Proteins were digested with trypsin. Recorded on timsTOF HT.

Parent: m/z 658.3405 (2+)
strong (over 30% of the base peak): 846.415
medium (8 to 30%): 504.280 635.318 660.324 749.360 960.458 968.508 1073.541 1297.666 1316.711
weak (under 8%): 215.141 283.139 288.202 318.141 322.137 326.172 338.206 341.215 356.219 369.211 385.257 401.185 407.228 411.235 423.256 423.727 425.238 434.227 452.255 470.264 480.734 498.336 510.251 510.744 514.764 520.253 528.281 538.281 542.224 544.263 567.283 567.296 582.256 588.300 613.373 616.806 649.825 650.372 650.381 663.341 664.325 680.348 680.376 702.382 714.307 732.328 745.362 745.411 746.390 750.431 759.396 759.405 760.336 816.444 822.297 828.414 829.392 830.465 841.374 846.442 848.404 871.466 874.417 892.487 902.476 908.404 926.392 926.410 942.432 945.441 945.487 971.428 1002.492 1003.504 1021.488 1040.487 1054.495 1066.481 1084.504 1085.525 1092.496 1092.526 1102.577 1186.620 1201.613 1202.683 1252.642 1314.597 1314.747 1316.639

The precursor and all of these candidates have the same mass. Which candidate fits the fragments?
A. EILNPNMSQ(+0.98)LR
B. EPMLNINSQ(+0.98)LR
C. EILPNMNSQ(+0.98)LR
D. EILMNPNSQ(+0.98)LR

Which one? A, EILNPNMSQ(+0.98)LR. b and y ions matched in the spectrum: 11 for A, 3 for B, 8 for C and 7 for D.

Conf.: high
Fragment matches: 215.141 is a2 | 288.202 is y2 | 338.206 is b3-H2O | 356.219 is b3 | 452.255 is b4-H2O | 470.264 is b4 | 480.734 is y8++ | 504.280 is y4 | 635.318 is y5 | 649.825 is precursor-NH3++ | 663.341 is b6-H2O | 664.325 is b6-NH3 | 732.328 is y6-NH3 | 749.360 is y6 | 828.414 is y7-H2O | 829.392 is y7-NH3 | 846.415 is y7 | 942.432 is y8-H2O | 960.458 is y8 | 1073.541 is y9 | 1186.620 is y10